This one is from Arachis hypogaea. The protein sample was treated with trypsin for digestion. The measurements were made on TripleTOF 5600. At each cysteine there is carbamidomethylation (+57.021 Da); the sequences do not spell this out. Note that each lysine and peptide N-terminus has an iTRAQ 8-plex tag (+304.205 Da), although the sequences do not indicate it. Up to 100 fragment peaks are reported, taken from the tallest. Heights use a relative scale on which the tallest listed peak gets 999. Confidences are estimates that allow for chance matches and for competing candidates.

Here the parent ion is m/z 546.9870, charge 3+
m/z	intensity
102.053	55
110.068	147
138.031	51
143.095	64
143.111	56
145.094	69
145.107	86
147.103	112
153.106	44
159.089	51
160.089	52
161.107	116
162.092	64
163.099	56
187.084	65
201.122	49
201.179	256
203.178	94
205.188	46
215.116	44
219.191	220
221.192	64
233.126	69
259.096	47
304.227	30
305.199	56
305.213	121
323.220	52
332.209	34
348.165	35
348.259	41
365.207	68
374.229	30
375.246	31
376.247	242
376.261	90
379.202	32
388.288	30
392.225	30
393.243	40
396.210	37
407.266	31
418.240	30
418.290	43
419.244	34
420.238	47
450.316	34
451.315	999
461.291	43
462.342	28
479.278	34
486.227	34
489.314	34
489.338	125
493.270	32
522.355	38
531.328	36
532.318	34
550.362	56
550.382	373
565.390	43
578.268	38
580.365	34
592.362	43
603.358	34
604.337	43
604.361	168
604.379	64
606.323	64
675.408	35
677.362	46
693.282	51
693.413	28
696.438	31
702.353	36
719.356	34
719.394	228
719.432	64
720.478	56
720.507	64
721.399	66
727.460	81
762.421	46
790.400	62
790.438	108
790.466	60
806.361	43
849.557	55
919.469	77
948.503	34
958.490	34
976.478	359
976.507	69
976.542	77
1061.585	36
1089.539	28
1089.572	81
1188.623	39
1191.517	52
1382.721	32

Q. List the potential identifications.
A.
  AIDN[Deamidated]AEGLVK (99%)

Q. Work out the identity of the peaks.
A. 451.315 -> y1; 550.382 -> y2; 720.478 -> y4; 376.247 -> b1; 489.338 -> b2; 604.361 -> b3; 719.394 -> b4; 790.438 -> b5; 919.469 -> b6; 976.478 -> b7; 1089.572 -> b8; 1188.623 -> b9; 702.353 -> b4-NH3; 958.490 -> b7-H2O; 348.259 -> a1; 102.053 -> immonium E; 305.213 -> cleaved tag

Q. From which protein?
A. Dihydrolipoyl dehydrogenase (Ahy_B01g055422, A0A445AW73), residues 432 to 441; it is shared, with other genes numbering 1.

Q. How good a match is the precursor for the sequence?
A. Theoretical m/z = 546.9889, thus error = -3.5 ppm.

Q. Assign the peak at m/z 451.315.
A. Peak at m/z 451.315, assigned y1: the last residue (K), charge 1+.